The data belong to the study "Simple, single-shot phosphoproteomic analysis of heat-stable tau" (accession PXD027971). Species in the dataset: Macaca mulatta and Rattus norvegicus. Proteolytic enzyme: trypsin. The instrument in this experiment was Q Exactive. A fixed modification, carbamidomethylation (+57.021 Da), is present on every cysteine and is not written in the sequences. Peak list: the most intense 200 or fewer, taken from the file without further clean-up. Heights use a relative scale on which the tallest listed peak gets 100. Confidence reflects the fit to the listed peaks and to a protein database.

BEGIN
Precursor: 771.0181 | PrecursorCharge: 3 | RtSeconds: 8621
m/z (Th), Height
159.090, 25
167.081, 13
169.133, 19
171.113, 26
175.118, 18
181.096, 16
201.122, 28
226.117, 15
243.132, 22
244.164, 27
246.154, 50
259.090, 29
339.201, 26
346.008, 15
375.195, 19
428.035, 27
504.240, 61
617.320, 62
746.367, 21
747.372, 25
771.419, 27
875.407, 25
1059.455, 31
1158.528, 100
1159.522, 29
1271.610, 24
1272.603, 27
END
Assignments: 175.118 -> y1 +R; 246.154 -> y2 +A; 375.195 -> y3 +E; 504.240 -> y4 +E; 617.320 -> y5 +I; 746.367 -> y6 +E; 875.407 -> y7 +E; 171.113 -> b2 +GL; 1059.455 -> y9-H3PO4; 1158.528 -> y10-H3PO4; 1271.610 -> y11-H3PO4; 243.132 -> EI internal; 259.090 -> EE internal; 159.090 -> W immonium; 1159.522 -> y10-H3PO4 isotope; 1272.603 -> y11-H3PO4 isotope
Putative peptide: GLVEEEWVIVS(+79.97)DEEIEEAR (high, 99%)
Formula: C97H152N23O40P; Calculated monoisotopic mass: 2310.0305 Da; Error: +0.9 ppm; Explained intensity: 70%; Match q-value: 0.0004